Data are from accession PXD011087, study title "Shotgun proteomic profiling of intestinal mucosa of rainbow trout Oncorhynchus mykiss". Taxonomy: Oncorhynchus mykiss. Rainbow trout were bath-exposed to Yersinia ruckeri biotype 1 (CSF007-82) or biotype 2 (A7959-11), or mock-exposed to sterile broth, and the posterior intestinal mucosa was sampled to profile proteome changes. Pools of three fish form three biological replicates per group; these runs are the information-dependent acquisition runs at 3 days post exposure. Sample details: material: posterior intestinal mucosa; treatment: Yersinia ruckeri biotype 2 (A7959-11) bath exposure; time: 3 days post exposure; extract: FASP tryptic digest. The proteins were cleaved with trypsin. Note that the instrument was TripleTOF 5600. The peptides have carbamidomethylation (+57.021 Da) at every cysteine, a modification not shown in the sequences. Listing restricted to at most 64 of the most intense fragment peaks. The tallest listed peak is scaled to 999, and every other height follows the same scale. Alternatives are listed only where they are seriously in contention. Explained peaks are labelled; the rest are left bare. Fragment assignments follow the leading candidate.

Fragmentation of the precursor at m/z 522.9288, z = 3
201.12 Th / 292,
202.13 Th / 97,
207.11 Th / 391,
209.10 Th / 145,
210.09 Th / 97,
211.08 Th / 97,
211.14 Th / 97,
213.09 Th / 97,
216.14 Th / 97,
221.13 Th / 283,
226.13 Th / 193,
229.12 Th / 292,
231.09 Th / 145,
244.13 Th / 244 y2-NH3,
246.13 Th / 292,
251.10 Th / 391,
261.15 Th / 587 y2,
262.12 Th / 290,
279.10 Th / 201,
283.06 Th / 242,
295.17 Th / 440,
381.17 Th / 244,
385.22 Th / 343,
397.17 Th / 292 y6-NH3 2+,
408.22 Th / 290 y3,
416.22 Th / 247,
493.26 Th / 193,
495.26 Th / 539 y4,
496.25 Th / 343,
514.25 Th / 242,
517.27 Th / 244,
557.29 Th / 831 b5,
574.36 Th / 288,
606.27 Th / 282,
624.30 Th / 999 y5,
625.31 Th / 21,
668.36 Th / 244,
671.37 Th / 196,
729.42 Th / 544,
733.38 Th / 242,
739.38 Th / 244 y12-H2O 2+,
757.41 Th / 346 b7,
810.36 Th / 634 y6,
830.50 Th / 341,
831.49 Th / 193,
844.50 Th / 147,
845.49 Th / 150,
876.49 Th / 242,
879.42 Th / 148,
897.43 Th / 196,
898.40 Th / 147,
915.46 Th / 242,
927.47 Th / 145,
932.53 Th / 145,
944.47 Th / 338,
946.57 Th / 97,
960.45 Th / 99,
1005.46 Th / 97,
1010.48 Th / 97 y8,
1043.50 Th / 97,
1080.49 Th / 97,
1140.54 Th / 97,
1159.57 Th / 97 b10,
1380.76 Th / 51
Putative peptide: AKEVELSWESFNK
Probability correct: 0.99
Modifications: none
Molecular formula: C71H107N17O23
Mass error: -5.1 ppm
Intensity explained: 32%
Bonds covered: 6 of 12
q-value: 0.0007
Source protein: Macrophage-capping protein (LOC110531827, A0A8C7P5M9)
Organism: Oncorhynchus mykiss
Precursor neutral mass: 1565.765 Da
Order not fixed by the main ion series: A1-E5, L6-S7, N12-K13